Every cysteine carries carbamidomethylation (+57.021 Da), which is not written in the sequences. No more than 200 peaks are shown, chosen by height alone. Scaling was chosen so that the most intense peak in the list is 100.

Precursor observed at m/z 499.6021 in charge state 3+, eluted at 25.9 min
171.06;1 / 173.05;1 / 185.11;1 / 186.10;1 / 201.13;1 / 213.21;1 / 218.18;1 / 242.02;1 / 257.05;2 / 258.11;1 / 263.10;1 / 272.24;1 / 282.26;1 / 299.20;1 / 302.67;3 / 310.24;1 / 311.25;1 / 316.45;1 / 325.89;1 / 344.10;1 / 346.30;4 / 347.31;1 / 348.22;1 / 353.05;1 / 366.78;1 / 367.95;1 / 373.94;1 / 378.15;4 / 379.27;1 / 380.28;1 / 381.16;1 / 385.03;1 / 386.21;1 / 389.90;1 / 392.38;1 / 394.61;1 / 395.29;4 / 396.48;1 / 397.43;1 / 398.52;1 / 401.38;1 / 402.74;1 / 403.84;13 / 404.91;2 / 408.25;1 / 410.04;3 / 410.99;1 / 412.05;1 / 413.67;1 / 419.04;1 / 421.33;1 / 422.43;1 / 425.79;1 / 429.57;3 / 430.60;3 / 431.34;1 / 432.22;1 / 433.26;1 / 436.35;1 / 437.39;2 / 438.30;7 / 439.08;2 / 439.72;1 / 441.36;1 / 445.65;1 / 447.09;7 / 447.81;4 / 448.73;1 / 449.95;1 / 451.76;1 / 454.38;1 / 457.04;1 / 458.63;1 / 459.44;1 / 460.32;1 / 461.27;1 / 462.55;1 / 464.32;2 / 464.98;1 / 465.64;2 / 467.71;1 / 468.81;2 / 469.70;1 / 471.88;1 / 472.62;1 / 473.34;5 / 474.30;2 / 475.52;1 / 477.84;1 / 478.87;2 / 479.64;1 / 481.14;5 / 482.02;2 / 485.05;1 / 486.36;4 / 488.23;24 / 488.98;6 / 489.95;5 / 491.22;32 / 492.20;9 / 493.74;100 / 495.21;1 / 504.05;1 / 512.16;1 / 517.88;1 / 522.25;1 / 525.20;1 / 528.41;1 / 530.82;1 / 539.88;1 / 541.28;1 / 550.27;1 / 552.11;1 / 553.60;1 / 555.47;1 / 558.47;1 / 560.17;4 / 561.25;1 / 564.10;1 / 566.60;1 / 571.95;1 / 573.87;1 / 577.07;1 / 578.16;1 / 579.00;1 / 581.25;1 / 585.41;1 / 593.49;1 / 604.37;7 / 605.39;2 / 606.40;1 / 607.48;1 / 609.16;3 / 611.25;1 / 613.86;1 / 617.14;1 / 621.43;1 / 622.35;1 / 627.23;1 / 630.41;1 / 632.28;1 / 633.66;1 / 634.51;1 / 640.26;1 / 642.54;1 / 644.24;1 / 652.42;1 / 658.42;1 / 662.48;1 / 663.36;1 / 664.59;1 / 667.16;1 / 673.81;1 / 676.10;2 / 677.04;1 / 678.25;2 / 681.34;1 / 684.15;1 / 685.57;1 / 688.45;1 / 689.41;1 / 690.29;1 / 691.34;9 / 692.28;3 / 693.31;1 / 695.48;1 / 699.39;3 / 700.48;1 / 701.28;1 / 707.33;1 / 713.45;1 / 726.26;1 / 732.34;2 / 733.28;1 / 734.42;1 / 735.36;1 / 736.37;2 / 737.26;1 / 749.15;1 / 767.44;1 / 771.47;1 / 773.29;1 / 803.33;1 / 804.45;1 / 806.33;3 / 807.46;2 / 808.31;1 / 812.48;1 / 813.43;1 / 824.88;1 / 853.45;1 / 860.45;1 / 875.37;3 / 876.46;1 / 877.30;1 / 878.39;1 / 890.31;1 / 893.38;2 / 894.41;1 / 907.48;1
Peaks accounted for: y3+ +CAK 378.15 | y4+ +I 491.22 | y5+ +I 604.37 | y5++ 302.67 | y6+ +S 691.34 | y6++ 346.30 | b8+ 806.33 | b8++ 403.84 | b9+ +S 893.38 | b9-H2O+ 875.37 | precursor-H2O+++ 493.74 | y3+ isotope 379.27 | y4+ isotope 492.20 | y5+ isotope 605.39 | y6+ isotope 692.28 | b8+ isotope 807.46 | b9+ isotope 894.41
Sequence: AVHLEAGQSIICAK [0.99]
Modified residues: only the fixed ones; Monoisotopic mass: 1495.7817 Da; Share of listed intensity explained: 49%; Bonds covered: 4 of 13

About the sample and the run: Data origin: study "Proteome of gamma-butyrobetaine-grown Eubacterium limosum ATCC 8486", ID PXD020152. The specimen is from Eubacterium limosum. The sample: strain: ATCC 8486; genome: CP019962.1; material: cells; treatment: gamma-butyrobetaine as growth substrate; dose: 50 mM; medium: defined anaerobic low salt medium. Proteolysis was carried out with trypsin. What were the spectra measured on? Orbitrap Fusion. Low-resolution MS/MS; allow 0.5 m/z on fragment masses.